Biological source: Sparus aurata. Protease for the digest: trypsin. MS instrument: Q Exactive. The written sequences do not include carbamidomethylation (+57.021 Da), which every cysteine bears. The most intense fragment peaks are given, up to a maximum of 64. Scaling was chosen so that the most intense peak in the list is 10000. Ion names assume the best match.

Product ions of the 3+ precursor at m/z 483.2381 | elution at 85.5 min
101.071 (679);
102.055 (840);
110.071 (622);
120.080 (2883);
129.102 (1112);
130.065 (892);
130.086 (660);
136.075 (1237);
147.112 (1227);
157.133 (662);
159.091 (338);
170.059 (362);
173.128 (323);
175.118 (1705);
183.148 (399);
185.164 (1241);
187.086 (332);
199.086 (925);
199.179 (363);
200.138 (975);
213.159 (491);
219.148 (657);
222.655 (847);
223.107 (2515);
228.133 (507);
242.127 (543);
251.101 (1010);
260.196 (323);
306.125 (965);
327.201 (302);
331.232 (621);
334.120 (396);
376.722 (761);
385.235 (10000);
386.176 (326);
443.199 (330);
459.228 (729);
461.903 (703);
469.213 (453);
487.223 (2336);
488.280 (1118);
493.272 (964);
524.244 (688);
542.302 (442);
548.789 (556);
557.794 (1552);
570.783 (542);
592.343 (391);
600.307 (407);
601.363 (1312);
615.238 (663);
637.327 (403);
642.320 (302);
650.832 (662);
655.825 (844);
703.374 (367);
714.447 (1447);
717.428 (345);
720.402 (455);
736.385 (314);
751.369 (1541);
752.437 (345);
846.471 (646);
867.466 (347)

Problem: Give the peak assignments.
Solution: 175.118 is y1+ +R, 222.655 is y3++ +RI, 385.235 is y6++ +PLD, 493.272 is y8++ +TD, 557.794 is y9++ +E, 650.832 is y10++ +W, 334.120 is b2+ +M[+15.9949]W, 542.302 is y4-NH3+, 752.437 is y6-NH3+, 376.722 is y6-NH3++, 867.466 is y7-NH3+, 548.789 is y9-H2O++, 642.320 is y10-NH3++, 615.238 is b5-CH4SO+, 306.125 is a2+, 461.903 is parent-CH4SO+++, 102.055 is imm(E), 159.091 is imm(W)

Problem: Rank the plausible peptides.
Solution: M[+15.9949]WETDPLDRIR
Match confidence: 99%

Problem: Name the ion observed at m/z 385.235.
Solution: The annotation at m/z 385.235 is y6++, which stands for the last 6 residues (PLDRIR), charge 2+.